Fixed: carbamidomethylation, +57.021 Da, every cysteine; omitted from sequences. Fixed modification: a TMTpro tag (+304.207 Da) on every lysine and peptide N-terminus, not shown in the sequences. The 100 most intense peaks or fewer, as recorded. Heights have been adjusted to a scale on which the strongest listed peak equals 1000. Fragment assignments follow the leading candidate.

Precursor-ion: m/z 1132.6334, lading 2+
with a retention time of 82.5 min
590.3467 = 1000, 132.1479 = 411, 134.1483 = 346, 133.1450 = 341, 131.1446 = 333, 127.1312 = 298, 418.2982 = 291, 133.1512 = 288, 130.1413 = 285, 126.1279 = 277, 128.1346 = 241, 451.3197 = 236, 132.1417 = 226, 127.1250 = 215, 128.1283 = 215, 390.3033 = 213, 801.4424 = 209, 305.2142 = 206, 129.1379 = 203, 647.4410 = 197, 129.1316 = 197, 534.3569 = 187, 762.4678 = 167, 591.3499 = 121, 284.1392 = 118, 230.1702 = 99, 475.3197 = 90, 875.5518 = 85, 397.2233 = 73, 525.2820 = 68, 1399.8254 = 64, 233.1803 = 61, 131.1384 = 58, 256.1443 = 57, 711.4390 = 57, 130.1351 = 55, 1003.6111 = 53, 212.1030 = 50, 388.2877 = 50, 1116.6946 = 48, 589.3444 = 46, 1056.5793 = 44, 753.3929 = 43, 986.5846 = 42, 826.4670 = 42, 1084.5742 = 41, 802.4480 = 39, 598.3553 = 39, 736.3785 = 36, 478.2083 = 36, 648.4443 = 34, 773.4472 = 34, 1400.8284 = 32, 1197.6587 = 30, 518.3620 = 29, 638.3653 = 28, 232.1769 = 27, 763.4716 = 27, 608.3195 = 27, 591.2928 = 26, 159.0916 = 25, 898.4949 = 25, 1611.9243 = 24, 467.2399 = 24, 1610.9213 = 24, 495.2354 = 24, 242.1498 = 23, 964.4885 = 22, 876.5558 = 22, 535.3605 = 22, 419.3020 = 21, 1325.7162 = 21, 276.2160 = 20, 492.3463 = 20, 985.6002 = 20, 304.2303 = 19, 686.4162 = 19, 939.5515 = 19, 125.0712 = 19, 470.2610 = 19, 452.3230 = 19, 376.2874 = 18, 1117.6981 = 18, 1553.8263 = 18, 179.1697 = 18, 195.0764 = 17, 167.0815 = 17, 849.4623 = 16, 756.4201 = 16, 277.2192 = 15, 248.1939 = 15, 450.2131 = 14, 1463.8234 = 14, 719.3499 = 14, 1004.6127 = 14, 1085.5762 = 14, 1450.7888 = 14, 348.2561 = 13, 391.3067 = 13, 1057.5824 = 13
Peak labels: y1+ 451.32, y2+ 598.36, y3+ 711.44, y4+ 826.47, y5+ 939.55, y9+ 1463.82, b1+ 418.30, b2+ 475.32, b3+ 590.35, b5+ 801.44, b6+ 898.49, b7+ 1084.57, b8+ 1197.66, b9+ 1325.72, b11+ 1553.83, y2-CH4SO+ 534.36, y3-CH4SO+ 647.44, y4-CH4SO+ 762.47, y5-CH4SO+ 875.55, y6-CH4SO+ 1003.61, y7-CH4SO+ 1116.69, y9-CH4SO+ 1399.83, y11-CH4SO+ 1610.92, a1+ 390.30, a5+ 773.45, a7+ 1056.58, internal PN 212.10, internal LQ 242.15, internal PW-CO 256.14, internal PW 284.14, internal PWL 397.22, internal LQID 470.26, internal PNPW 495.24, internal PWLQ 525.28, internal PNPWL 608.32, internal PWLQI 638.37, internal PNPWLQ 736.38, internal PWLQID 753.39, imm(W) 159.09, intact tag 305.21, reporter ion 126.13, reporter ion 127.13, reporter ion 127.13, reporter ion 128.13, reporter ion 128.13, reporter ion 129.13, reporter ion 129.14, reporter ion 130.14, reporter ion 130.14, reporter ion 131.14, reporter ion 131.14, reporter ion 132.14, reporter ion 132.15, reporter ion 133.15, reporter ion 133.15, reporter ion 134.15, a1+ isotope 391.31, b1+ isotope 419.30, y1+ isotope 452.32, y2-CH4SO+ isotope 535.36, b3+ isotope 591.35, y3-CH4SO+ isotope 648.44, y4-CH4SO+ isotope 763.47, b5+ isotope 802.45, y5-CH4SO+ isotope 876.56, y6-CH4SO+ isotope 1004.61, a7+ isotope 1057.58, b7+ isotope 1085.58, y7-CH4SO+ isotope 1117.70, y9-CH4SO+ isotope 1400.83, y11-CH4SO+ isotope 1611.92
Proposed peptides:
* IGDPNPWLQIDLM[Oxidation]K: confident
PTMs: oxidation on M13
Elemental formula: C91[13C]14H168N20[15N]4O28S
Theoretical neutral mass: 2263.2532 Da
Mass error: -0.4 ppm
Matched intensity: 92%
Organism: Rattus norvegicus
Order taken from the database: P4-N5

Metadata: The sample comes from Rattus norvegicus. The sample: material: whole brain. Proteolysis: trypsin. For these measurements the instrument was Orbitrap Fusion and fragmentation was done by HCD.